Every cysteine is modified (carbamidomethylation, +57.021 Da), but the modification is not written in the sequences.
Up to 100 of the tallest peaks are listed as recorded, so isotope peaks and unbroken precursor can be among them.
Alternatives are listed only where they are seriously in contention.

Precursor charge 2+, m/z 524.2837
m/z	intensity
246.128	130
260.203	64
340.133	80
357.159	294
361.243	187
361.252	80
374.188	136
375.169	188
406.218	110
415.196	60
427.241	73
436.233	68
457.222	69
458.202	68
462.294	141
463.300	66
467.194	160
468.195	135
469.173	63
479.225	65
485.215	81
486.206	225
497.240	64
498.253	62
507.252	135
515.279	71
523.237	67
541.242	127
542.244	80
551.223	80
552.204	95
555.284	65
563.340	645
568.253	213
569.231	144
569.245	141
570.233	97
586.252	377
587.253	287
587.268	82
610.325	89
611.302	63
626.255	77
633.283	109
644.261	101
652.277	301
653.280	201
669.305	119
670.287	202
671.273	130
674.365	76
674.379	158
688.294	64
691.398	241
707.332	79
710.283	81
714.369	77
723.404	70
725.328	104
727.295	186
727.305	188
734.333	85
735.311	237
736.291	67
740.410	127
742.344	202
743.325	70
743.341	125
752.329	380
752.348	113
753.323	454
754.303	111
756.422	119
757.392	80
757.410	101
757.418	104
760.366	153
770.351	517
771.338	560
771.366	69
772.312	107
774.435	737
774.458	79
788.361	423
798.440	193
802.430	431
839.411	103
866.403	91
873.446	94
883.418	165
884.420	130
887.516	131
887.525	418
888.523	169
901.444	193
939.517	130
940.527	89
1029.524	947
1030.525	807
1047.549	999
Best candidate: CLT[Dehydrated]QTTTIK - good
Modified residues: dehydration on T3; Calculated mass: 1046.5430 Da; Precursor error: +9.4 ppm; Backbone bonds with an ion: 8 of 8; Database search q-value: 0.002; Observed mass: 1046.553 Da; Order not shown by the fragments: none
Assignments:
p 1047.549
y7 774.435
y5 563.340
b7-NH3 771.338
b7-H2O 770.351
b7 788.361
b3 357.159
y6 691.398
b5-H2O 568.253
b6-NH3 670.287
b8 901.444
y3 361.243
y6-NH3 674.379
a7 760.366
y4 462.294
b5-NH3 569.245
y8 887.516
a2 246.128
b6-H2O 669.305
y7-H2O 756.422
y7-NH3 757.410
a8 873.446
b4 485.215
p-H2O++ 515.279
a4 457.222
y4 13C 463.300

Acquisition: Taxonomy: Chryseobacterium nematophagum. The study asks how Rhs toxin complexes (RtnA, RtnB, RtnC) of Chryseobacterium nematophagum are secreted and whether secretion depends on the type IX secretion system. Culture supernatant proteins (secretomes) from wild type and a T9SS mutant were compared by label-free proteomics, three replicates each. Experimental condition: material: culture supernatant (secreted proteins); genotype: wild type; time: overnight culture; extract: TCA precipitation. Peptides were generated by digestion with trypsin. Measurements were performed with timsTOF HT as the instrument.